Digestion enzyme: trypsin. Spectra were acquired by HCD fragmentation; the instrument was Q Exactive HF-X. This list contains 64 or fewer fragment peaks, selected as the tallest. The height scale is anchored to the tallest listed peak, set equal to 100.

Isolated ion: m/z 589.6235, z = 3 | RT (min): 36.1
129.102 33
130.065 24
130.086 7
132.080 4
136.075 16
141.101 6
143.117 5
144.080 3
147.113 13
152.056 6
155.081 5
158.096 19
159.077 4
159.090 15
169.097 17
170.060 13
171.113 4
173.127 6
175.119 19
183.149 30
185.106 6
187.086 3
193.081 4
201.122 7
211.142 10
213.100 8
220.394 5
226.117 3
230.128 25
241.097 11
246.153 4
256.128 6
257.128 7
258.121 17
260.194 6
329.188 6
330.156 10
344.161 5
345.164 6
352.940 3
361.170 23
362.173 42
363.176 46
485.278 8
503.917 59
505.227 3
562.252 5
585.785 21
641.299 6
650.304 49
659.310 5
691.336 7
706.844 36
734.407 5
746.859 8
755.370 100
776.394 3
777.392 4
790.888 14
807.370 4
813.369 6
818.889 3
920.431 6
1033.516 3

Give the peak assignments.
159.09	W immonium
175.12	y1
230.13	a2
258.12	b2
330.16	y7²⁺
344.16	y3-NH3
503.92	y15³⁺
505.23	y5
562.25	y6
585.79	y12²⁺
641.30	y7-H2O
650.30	y13²⁺
659.31	y7
706.84	y14²⁺
746.86	y15-NH3²⁺
755.37	y15²⁺
790.89	y16²⁺
813.37	y9
1033.52	b9-H2O

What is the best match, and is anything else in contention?
  WAPLENRSPGPGSGGER (prob. 0.99)